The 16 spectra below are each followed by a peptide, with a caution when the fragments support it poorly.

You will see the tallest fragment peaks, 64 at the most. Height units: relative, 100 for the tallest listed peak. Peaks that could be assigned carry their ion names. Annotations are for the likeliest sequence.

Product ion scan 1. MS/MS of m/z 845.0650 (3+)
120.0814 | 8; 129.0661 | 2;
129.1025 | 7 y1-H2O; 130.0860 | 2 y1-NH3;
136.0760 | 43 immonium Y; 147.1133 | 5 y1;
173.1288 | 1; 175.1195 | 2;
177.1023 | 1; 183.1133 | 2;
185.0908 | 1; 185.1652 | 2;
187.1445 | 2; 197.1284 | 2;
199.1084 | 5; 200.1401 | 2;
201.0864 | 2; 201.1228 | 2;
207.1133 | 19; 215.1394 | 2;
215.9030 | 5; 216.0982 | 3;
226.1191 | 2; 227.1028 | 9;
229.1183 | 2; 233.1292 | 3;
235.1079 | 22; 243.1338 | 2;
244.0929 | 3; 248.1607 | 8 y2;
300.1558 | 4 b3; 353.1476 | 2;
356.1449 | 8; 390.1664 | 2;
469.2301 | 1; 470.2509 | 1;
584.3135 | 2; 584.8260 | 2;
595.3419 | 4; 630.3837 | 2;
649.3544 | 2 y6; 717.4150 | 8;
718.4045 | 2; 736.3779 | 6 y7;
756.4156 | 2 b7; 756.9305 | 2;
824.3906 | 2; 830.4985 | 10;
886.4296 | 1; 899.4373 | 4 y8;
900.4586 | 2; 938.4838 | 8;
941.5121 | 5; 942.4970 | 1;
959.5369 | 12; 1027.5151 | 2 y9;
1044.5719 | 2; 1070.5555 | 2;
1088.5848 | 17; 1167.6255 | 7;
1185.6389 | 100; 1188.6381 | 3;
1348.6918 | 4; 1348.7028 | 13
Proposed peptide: EGIITIESQDGGSMSQYSSQSVTK with an M+1 precursor
Assignment confidence: 90%
Other possibilities: none found

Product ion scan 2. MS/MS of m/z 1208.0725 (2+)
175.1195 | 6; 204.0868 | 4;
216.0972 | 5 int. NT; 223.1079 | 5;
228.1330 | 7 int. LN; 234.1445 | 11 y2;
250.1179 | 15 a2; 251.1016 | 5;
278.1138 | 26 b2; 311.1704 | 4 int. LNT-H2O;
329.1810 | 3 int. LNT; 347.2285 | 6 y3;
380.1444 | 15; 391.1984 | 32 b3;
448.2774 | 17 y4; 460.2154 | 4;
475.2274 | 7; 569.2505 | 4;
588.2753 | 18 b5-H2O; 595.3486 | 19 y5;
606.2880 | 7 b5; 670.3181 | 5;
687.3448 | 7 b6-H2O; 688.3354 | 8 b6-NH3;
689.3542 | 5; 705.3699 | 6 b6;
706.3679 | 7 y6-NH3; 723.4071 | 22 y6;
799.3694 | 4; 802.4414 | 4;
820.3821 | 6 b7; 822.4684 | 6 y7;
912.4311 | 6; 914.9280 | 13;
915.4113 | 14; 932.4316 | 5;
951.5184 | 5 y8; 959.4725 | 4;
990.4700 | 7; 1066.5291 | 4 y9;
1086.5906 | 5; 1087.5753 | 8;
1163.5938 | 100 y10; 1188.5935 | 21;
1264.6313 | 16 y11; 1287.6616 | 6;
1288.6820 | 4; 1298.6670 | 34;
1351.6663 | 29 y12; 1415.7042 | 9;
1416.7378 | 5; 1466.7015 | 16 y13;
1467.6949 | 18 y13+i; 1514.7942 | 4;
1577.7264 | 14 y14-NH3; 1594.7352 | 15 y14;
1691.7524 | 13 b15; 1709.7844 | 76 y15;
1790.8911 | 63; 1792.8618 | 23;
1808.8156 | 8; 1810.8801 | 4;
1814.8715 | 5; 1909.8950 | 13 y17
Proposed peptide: NYLNTVDQDSTPDEVQFTISK with an M+1 precursor
Assignment confidence: 99%
Other possibilities: none found

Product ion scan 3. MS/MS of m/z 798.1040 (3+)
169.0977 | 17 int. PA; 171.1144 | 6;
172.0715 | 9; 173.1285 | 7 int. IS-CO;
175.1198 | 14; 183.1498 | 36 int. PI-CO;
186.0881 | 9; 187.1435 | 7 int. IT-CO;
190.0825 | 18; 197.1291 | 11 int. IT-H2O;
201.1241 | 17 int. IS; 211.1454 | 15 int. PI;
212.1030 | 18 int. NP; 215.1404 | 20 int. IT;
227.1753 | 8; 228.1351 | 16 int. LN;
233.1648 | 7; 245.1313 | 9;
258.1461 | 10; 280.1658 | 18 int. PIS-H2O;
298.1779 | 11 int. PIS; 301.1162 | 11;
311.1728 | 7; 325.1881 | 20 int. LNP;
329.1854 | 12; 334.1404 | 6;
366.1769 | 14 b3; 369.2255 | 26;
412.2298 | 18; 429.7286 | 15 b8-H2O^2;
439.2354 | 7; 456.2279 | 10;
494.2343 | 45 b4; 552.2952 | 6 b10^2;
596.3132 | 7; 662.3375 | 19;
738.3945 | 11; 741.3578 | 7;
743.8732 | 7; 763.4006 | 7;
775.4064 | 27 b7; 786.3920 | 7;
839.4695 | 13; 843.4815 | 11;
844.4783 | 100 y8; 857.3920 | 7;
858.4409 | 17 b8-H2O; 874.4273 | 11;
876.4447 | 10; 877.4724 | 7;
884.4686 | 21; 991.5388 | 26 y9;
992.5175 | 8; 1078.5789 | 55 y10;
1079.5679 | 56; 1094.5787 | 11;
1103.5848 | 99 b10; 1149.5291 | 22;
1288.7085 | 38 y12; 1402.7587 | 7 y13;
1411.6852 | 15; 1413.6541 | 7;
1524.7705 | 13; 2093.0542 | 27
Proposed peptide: DHLQPAITLNPISFPSADLTLK with an M+1 precursor
Assignment confidence: 90%
Other possibilities: none found

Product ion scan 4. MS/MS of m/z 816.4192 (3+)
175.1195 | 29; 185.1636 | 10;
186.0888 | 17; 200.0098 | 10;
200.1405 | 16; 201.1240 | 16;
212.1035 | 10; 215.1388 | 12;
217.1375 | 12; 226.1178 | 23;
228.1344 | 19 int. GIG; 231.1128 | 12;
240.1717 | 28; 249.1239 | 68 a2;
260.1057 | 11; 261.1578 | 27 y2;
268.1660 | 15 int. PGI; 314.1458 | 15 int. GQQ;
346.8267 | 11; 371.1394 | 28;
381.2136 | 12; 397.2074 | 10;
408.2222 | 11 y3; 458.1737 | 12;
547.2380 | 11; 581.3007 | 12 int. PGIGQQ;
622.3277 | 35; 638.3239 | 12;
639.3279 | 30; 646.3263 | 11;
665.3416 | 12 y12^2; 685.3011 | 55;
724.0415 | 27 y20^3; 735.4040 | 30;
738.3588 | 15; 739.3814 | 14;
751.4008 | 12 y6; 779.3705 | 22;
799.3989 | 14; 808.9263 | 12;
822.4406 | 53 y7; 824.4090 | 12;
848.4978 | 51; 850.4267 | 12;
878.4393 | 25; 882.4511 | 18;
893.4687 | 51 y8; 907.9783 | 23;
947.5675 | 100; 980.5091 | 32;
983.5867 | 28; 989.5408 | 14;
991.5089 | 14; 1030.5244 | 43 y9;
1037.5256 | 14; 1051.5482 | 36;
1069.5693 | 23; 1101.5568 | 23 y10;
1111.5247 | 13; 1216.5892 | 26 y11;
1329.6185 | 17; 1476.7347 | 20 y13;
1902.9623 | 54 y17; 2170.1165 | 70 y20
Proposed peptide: EFPGIGQQIFIDAHAALTEFNK with an M+1 precursor
Assignment confidence: 95%
Other possibilities: none found

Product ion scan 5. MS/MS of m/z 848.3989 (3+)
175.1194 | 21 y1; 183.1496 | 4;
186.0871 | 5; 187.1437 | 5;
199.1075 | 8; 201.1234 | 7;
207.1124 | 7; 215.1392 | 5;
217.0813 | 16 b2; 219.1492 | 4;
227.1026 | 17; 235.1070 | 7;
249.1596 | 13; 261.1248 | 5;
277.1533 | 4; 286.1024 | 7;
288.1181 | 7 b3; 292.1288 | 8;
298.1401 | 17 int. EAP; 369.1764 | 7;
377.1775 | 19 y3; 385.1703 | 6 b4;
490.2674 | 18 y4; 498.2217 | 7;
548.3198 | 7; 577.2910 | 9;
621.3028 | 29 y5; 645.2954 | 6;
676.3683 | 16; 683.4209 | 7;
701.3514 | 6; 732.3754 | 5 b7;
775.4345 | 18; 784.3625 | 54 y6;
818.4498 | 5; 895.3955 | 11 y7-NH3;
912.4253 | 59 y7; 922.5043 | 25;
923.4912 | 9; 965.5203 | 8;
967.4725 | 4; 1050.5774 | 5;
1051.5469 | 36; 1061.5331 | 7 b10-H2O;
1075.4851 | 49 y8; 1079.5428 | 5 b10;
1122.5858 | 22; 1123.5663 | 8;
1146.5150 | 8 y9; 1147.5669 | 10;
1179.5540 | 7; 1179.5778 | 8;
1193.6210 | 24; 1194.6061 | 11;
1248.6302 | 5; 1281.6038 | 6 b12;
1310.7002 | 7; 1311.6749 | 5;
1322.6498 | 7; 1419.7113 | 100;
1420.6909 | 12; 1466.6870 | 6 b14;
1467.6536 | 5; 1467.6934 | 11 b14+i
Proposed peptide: SEAPPHIFSISDNAYQYMLSDR with an M+2 precursor
Assignment confidence: 99%
Other possibilities: none found

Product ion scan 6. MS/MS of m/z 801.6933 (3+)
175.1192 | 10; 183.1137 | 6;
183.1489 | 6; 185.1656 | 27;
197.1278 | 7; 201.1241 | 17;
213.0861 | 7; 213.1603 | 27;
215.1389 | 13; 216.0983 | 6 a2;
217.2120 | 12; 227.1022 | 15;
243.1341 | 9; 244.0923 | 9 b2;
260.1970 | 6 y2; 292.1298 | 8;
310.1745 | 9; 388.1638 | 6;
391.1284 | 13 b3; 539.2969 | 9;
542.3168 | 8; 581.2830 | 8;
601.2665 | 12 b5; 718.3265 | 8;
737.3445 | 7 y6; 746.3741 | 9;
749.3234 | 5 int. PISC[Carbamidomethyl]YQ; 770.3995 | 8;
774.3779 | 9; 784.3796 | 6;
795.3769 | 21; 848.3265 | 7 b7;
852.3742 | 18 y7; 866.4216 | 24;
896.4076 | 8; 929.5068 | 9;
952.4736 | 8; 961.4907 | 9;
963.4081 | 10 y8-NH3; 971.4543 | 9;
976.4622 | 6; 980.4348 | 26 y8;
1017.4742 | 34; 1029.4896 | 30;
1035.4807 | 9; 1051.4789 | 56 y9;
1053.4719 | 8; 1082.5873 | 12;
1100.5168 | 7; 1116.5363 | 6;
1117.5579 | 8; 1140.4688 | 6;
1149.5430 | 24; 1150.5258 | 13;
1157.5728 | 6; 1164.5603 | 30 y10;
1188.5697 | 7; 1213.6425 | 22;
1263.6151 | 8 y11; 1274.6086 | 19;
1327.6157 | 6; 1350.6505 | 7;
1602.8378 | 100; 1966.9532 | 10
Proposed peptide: NEM[Oxidation]PISC[Carbamidomethyl]YQVLAQDC[Carbamidomethyl]TSELK with an M+1 precursor
Assignment confidence: 98%
Other possibilities: none found

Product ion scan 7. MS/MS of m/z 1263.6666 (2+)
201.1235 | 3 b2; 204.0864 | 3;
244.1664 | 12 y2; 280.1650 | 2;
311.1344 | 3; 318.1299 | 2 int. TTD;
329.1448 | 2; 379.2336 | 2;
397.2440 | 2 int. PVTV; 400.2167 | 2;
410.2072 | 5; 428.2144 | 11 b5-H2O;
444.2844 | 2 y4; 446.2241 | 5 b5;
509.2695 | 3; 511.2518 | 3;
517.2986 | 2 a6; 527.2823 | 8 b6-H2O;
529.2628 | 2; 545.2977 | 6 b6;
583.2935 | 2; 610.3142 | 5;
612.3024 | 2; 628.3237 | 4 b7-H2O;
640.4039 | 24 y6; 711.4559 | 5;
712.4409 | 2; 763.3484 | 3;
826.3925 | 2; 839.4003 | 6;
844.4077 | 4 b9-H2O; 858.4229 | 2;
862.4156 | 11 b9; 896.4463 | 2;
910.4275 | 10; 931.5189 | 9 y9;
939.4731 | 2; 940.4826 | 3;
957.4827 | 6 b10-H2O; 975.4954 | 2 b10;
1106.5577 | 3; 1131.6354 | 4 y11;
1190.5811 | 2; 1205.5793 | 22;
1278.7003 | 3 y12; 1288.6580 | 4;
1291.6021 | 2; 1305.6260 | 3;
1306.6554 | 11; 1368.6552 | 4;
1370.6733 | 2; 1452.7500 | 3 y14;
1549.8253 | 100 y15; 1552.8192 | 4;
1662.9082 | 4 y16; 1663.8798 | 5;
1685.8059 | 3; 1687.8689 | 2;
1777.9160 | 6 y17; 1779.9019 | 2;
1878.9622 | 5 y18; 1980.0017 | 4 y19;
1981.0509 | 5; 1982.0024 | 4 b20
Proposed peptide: VTGSTVTTDIPSSFSLGYAPVTVPK with an M+2 precursor
Assignment confidence: 99%
Other possibilities: none found

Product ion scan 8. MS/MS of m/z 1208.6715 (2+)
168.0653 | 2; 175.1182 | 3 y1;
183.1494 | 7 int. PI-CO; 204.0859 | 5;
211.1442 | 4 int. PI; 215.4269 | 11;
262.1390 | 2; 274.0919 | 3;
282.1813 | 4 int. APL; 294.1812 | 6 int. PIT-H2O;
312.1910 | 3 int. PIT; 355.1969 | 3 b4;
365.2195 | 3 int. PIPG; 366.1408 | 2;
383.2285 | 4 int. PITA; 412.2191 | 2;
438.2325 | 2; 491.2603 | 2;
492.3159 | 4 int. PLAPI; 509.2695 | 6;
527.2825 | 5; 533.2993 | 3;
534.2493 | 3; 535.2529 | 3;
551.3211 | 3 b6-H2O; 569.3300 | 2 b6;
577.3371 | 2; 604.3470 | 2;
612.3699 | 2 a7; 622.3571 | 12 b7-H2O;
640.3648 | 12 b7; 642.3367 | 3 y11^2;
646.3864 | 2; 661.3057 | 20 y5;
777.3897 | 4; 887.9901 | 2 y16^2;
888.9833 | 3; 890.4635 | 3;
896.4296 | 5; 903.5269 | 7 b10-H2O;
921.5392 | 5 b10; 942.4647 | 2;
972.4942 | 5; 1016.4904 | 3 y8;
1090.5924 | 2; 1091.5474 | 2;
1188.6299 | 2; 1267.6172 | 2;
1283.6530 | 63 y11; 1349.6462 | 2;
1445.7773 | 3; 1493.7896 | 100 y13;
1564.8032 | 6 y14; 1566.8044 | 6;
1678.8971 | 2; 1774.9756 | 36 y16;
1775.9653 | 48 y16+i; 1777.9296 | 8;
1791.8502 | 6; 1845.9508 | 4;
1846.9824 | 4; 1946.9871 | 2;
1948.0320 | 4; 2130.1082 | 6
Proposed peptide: LGSPITAPLAPIPGLQNLPQC[Carbamidomethyl]TR with an M+2 precursor
Assignment confidence: 90%
Other possibilities: none found

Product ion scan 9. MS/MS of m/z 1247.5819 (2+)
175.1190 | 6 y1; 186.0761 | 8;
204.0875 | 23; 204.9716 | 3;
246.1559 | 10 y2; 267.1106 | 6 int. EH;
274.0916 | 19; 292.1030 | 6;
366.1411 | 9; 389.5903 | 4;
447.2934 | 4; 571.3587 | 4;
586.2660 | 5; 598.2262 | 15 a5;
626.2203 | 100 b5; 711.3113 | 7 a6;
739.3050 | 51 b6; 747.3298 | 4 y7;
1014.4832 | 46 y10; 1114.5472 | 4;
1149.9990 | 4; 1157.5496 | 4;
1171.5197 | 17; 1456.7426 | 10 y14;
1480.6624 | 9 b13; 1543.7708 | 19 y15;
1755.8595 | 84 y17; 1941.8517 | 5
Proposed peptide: FN[Ammonia-loss]DEHIPDSPFVVPVASPSDDAR
Assignment confidence: 35%
Other possibilities: none found

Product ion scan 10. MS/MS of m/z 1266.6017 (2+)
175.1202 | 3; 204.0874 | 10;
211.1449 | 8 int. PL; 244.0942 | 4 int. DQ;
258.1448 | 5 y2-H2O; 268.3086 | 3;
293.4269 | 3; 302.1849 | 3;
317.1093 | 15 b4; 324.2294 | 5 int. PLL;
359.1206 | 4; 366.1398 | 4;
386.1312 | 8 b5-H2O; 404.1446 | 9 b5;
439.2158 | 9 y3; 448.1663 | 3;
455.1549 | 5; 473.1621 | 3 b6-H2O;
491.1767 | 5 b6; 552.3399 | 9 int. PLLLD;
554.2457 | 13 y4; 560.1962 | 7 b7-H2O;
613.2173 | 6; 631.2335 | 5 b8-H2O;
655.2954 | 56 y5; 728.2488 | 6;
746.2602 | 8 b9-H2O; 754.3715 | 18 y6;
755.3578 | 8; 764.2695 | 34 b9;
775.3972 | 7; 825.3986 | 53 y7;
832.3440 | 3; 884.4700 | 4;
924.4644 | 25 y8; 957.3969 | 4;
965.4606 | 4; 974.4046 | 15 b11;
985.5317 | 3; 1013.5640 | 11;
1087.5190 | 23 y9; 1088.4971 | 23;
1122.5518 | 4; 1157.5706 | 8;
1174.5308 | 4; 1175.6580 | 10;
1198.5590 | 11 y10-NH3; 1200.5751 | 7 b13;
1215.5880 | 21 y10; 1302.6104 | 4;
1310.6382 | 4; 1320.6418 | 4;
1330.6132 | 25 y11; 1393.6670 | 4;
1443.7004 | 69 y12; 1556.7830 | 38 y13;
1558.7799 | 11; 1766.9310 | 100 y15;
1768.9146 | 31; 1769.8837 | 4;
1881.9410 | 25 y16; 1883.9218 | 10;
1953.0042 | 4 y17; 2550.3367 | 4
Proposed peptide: SGGDSSSADPLLLDQYVAVTDYEK with an M+2 precursor
Assignment confidence: 99%
Other possibilities: none found

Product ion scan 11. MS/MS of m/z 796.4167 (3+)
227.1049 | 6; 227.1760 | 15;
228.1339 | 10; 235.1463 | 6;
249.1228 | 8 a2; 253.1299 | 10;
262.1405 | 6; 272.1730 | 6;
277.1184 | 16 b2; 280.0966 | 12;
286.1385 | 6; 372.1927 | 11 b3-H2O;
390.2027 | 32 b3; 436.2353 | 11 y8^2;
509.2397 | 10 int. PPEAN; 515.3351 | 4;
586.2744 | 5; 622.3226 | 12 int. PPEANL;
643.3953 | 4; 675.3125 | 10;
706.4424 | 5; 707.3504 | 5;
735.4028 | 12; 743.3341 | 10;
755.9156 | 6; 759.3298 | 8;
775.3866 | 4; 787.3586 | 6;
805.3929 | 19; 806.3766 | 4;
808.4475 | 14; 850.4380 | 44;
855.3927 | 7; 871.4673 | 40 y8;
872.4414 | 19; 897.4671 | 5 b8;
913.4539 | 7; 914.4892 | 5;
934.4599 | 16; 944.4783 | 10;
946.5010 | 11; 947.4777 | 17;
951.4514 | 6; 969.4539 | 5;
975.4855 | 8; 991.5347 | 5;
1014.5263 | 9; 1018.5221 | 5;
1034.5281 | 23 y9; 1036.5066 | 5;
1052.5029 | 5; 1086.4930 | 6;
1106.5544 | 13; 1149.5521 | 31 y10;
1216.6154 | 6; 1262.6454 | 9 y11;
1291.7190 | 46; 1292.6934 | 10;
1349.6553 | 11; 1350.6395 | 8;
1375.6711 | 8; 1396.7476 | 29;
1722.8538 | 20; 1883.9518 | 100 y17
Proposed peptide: EFLIPPEANLIDYPNGELSVR with an M+1 precursor
Assignment confidence: 90%
Other possibilities: none found

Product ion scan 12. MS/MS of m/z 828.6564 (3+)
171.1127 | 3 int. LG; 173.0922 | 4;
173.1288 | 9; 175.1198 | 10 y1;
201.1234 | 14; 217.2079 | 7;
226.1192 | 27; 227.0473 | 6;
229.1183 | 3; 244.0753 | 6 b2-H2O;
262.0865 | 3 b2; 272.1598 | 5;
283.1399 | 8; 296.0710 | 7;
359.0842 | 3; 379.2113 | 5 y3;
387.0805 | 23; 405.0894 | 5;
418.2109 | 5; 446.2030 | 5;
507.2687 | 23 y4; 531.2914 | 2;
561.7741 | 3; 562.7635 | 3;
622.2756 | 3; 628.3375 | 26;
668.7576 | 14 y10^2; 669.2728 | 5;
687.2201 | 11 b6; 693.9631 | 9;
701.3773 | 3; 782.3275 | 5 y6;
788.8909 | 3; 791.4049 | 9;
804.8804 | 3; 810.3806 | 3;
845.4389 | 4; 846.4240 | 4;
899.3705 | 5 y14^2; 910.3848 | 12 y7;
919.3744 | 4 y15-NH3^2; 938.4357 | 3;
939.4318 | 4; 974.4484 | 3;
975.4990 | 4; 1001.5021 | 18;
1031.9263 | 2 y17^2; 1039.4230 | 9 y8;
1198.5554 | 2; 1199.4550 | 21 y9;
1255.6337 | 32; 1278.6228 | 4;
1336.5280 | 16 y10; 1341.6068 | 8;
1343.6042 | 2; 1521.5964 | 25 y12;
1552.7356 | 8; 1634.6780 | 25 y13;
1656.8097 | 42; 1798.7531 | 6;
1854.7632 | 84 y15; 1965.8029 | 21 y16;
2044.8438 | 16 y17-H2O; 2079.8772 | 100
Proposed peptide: C[Carbamidomethyl]TC[Carbamidomethyl]PQ[Ammonia-loss]GYLGQHC[Carbamidomethyl]EQC[Carbamidomethyl]DQGFR
Assignment confidence: 60%
Other possibilities: none found

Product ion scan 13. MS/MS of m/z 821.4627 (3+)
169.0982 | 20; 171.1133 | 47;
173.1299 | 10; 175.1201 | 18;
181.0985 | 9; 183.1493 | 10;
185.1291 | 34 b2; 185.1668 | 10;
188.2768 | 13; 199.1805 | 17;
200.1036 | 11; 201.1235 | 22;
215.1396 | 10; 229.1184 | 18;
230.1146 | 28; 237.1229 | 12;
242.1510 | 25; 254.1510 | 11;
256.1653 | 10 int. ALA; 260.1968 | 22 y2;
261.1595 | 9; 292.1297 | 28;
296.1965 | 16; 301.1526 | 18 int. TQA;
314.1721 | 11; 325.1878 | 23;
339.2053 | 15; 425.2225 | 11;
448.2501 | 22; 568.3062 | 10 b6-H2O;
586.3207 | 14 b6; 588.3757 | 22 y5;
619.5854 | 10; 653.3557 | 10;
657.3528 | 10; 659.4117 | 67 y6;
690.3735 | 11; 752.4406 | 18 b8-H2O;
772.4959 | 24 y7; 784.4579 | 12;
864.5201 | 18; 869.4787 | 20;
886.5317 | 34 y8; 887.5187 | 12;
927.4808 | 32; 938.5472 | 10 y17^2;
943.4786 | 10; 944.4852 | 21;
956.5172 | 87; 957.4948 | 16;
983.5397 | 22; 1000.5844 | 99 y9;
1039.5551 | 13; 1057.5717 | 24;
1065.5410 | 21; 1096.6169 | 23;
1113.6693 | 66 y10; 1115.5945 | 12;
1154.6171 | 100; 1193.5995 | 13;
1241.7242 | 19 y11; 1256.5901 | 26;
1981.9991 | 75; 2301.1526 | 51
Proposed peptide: ALTTQALASVTYQINNLATNLLK with an M+1 precursor
Assignment confidence: 99%
Other possibilities: none found

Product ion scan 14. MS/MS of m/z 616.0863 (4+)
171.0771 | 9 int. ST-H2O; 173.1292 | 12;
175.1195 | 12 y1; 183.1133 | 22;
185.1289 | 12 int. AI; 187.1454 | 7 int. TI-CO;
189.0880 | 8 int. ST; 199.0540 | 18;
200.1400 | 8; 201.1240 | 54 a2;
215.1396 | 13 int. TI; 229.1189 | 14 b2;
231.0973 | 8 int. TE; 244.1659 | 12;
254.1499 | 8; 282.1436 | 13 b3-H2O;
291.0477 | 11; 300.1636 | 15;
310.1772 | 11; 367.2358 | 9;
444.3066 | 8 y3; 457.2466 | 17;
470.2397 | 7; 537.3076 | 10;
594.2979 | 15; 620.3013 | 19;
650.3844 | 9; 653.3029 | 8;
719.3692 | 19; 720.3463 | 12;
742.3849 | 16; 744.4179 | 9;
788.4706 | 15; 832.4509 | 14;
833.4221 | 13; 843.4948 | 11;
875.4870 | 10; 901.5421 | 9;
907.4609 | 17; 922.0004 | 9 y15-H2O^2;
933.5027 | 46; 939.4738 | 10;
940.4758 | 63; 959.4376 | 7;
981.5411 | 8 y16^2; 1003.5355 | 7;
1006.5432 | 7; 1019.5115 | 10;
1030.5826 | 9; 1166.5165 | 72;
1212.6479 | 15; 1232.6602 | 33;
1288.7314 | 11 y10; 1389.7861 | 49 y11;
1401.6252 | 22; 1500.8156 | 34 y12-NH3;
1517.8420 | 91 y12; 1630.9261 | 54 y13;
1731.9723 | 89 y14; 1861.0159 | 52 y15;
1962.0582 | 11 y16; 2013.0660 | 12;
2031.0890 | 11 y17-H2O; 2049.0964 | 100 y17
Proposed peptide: EVAISTETIQTTK[Carbamidomethyl]TQITDLRR
Assignment confidence: 55%
Other possibilities: EVAISTETIQTTKTQITD[Carbamidomethyl]LRR (10%)
The fragments leave the site open.

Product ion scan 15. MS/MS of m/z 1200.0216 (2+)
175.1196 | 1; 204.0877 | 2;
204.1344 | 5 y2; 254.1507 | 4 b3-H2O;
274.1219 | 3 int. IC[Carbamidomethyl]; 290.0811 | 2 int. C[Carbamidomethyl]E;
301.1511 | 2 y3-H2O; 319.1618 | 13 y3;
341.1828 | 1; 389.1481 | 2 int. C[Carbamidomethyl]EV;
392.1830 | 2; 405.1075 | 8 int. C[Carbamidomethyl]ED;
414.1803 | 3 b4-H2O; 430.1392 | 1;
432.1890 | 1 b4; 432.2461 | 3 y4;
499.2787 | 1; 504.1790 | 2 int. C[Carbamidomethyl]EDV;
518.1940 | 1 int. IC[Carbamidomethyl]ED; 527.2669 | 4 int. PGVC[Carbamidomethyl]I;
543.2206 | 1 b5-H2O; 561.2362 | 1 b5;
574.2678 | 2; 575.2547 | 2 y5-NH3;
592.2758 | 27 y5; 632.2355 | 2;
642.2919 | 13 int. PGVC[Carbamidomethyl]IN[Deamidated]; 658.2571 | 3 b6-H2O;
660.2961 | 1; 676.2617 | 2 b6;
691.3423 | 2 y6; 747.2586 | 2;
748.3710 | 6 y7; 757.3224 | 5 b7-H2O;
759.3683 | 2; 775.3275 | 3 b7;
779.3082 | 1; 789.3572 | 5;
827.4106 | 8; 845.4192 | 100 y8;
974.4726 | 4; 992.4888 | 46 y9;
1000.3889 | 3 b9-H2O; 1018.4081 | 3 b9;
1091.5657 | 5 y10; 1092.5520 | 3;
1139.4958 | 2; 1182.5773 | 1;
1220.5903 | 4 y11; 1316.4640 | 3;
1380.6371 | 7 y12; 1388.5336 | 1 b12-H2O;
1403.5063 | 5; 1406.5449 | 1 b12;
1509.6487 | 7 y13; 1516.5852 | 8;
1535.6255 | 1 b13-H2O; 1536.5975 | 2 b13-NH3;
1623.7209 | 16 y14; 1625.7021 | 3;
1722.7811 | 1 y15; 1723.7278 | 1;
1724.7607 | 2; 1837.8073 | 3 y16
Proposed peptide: GTIC[Carbamidomethyl]EDVNEC[Carbamidomethyl]EVFPGVC[Carbamidomethyl]IN[Deamidated]GK with an M+1 precursor
Assignment confidence: 90%
Other possibilities: none found

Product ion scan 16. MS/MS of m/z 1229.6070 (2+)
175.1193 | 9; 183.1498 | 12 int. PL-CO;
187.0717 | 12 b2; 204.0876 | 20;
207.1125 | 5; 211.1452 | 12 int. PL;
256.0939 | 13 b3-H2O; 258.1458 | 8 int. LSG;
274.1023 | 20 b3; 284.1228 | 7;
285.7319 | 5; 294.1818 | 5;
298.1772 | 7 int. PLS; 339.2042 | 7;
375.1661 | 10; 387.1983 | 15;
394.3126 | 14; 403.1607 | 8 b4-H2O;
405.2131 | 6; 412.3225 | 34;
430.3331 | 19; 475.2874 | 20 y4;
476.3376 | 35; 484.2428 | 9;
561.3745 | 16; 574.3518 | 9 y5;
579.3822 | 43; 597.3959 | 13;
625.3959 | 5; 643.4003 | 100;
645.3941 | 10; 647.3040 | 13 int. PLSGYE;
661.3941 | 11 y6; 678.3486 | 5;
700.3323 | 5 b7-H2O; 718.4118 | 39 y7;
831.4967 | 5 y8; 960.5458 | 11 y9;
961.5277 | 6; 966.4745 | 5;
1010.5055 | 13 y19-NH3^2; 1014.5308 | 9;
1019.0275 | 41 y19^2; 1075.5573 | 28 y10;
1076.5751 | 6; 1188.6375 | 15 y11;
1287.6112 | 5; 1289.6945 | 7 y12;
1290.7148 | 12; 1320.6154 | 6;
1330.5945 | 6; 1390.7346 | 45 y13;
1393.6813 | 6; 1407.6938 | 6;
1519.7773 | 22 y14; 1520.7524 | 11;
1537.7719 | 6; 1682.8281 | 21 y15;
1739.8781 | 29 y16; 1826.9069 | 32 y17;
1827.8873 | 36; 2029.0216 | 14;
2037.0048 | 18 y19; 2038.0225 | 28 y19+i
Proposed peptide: GESFPLSGYETTLDELGSVTNLK with an M+1 precursor
Assignment confidence: 99%
Other possibilities: none found

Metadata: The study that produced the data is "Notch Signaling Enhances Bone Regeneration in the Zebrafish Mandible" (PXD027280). Source organism: Danio rerio. Digestion enzyme: trypsin. Tandem mass spectra were obtained on Q Exactive HF. The peak lists were processed by MaxQuant, which moves fragments of known charge to their 1+ m/z.